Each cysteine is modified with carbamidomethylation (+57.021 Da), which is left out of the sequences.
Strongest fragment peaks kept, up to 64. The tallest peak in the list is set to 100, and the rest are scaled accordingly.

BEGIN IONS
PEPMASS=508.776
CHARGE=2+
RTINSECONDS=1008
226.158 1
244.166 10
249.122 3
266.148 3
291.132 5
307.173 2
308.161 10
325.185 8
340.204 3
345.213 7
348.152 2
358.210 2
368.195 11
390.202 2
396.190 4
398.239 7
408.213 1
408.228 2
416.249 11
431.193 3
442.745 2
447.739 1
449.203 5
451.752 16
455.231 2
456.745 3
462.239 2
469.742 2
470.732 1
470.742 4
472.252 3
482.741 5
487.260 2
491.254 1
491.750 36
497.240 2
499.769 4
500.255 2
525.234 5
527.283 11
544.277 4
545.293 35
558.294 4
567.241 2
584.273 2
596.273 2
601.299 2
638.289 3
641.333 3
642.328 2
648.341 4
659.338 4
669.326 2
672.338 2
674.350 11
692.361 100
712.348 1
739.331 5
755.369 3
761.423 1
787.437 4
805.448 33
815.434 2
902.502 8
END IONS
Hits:
* NPLFEATPK, 0.99
Modified residues: none
Chemical formula: C47H73N11O14
Calculated monoisotopic mass: 1015.5338 Da
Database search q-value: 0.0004
From protein: 60S ribosomal protein L8 (DAPK24_026510, A0AAV5R641)
Position in protein: 25-33
Residues whose order the peaks leave open: P8-K9
Assignments: y_2 244.17, y_3 345.21, y_4 416.25, y_5 545.29, y_6 692.36, y_7 805.45, y_8 902.50, y_8 2+ 451.75, b_3 325.19, b_4 472.25, b_5 601.30, b_6 672.34, y_4-H2O 398.24, y_5-H2O 527.28, y_6-H2O 674.35, y_7-H2O 787.44, y_8-H2O 2+ 442.75, b_3-H2O 307.17, b_3-NH3 308.16, b_4-NH3 455.23, b_5-NH3 584.27, b_7-H2O 755.37, precursor-H2O 2+ 499.77, precursor-NH3 2+ 500.26, FEA internal 348.15, PLF internal 358.21, LFE internal 390.20, FEAT internal 449.20, PLFEA internal 558.29, PLFEAT internal 659.34

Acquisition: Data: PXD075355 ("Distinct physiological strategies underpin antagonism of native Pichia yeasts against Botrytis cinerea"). Species in the dataset: Pichia kudriavzevii and Pichia kluyveri. Conditions of this sample: material: cells from culture; treatment: mono-culture. Digested with trypsin. Spectra from timsTOF Pro.